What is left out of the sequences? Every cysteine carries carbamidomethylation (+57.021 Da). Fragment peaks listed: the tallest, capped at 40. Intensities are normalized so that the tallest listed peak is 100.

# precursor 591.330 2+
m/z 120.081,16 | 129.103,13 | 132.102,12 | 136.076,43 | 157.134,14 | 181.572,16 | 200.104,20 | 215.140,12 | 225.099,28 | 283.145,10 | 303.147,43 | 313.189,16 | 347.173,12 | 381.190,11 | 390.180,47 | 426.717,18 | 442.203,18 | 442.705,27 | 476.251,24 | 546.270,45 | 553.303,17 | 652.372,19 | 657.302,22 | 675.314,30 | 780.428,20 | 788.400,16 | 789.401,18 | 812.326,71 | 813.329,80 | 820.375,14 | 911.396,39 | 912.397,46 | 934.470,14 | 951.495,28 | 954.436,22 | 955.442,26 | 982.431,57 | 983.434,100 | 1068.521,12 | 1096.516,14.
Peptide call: VPELNVQNGVL (prob. 0.90)
Mods: none
Molecular formula: C52H88N14O17
Monoisotopic mass: 1180.6452 Da
Share of listed intensity explained: 10%
Species: Homo sapiens
Measured neutral mass: 1180.645 Da
Termini: one end was not made by the enzyme
Fragment ions: 132.10 is y(1); 553.30 is b(5); 652.37 is b(6); 780.43 is b(7); 951.50 is b(9); 934.47 is b(9)-NH3

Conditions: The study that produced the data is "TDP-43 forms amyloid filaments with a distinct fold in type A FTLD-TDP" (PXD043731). Sample from Homo sapiens. The protease used was chymotrypsin. Instrument = Orbitrap Eclipse; fragmentation = HCD.